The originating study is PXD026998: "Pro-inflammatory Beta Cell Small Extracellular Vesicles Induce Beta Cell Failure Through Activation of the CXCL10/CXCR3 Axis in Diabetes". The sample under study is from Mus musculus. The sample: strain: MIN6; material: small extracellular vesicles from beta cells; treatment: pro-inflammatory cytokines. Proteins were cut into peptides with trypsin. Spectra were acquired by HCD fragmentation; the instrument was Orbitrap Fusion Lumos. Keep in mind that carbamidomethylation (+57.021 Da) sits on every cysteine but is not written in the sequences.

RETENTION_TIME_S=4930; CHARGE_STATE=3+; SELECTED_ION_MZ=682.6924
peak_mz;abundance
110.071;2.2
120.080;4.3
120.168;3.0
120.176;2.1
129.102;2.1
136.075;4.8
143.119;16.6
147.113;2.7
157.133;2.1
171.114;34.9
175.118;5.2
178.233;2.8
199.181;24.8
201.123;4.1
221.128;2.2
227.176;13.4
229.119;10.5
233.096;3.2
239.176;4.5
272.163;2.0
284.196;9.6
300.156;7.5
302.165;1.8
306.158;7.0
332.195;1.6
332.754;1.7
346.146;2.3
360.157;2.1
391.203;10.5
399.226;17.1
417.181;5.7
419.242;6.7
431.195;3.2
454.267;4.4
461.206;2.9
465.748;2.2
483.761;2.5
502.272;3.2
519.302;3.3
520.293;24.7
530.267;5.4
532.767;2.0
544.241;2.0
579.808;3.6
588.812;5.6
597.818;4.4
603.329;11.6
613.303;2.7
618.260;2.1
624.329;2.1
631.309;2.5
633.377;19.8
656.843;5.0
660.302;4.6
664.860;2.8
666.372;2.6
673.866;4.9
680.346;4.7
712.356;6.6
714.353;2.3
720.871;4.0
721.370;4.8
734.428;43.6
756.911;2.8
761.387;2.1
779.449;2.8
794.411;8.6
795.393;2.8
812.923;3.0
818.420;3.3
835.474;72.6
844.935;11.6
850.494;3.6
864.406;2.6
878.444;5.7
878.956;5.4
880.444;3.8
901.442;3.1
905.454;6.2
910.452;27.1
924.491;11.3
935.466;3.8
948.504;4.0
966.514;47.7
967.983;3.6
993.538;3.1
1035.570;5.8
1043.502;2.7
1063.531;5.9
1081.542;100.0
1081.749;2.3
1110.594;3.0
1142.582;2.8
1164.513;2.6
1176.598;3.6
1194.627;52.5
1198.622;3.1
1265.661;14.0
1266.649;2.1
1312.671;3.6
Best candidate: LIMTFQNYGQALFKPM(ox)K
Probability correct: 99%
Mods: oxidation on M16 | Molecular formula: C95H148N22O24S2 | Calculated mass: 2045.0478 Da | Mass error: +3.7 ppm | Share of listed intensity explained: 19% | Bonds covered: 13 of 16 | Neutral mass: 2045.055 Da | Order not shown by the fragments: G9-Q10, P15-M16
Ions assigned: 120.080 -> immonium F, 129.102 -> y_1-H2O, 136.075 -> immonium Y, 147.113 -> y_1, 199.181 -> a_2, 227.176 -> b_2, 391.203 -> y_3, 502.272 -> y_4-NH3, 519.302 -> y_4, 656.843 -> y_11(2+), 666.372 -> y_5, 712.356 -> y_12-NH3(2+), 720.871 -> y_12(2+), 721.370 -> y_12(2+) M+1, 779.449 -> y_6, 794.411 -> y_13(2+), 844.935 -> y_14(2+), 850.494 -> y_7, 901.442 -> y_15-H2O(2+), 910.452 -> y_15(2+), 1035.570 -> y_9, 1198.622 -> y_10, 1312.671 -> y_11
Probable second peptide in the scan: VALDMTTLTIMR, charge 2, m/z 682.87; its peaks: 171.114 -> b_2, 175.118 -> y_1, 284.196 -> b_3, 306.158 -> y_2, 399.226 -> b_4, 520.293 -> y_4, 530.267 -> b_5, 633.377 -> y_5, 734.428 -> y_6, 835.474 -> y_7, 966.514 -> y_8, 1081.542 -> y_9, 1194.627 -> y_10, 1265.661 -> y_11